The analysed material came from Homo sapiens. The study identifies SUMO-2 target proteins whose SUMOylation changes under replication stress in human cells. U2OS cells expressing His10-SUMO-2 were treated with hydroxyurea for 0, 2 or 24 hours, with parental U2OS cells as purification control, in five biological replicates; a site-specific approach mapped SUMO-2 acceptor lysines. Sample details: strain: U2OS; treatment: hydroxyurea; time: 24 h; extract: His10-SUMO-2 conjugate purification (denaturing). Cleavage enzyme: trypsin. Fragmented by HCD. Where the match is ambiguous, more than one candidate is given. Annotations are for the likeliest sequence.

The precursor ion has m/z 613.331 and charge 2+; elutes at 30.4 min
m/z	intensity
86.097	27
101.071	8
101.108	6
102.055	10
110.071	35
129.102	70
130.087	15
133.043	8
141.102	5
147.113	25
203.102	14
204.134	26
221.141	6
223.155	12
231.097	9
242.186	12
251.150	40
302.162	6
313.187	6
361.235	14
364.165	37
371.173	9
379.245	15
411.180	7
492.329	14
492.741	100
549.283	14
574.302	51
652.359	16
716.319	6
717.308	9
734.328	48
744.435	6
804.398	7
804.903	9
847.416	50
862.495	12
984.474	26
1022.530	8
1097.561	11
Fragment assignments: immonium L/I 86.10; a1 101.11; immonium H 110.07; y1-H2O 129.10; y1-NH3 130.09; immonium C(cam) 133.04; y1 147.11; y2 204.13; int. LH-CO 223.16; b2 242.19; int. LH 251.15; b3-H2O 361.24; y3 364.17; int. LC[Carbamidomethyl]P 371.17; b3 379.25; int. HLC[Carbamidomethyl] 411.18; b4 492.33; y8 2+ 492.74; y9 2+ 549.28; y5 574.30; b5 652.36; y6-NH3 717.31; y6 734.33; y7 847.42; b7 862.50; y8 984.47; b8 1022.53; y9 1097.56
Likeliest peptide: KLHLC[Carbamidomethyl]PLC[Carbamidomethyl]GK
Confidence: firm, 99%
Modified residues: carbamidomethylation on C5 and carbamidomethylation on C8 | Chemical formula: C53H92N16O13S2 | Matched intensity: 89% | Cleavages seen: 8 of 9 | Protein: Zinc finger protein 263 (ZNF263, O14978) | Organism: Homo sapiens | Measured neutral mass: 1224.647 Da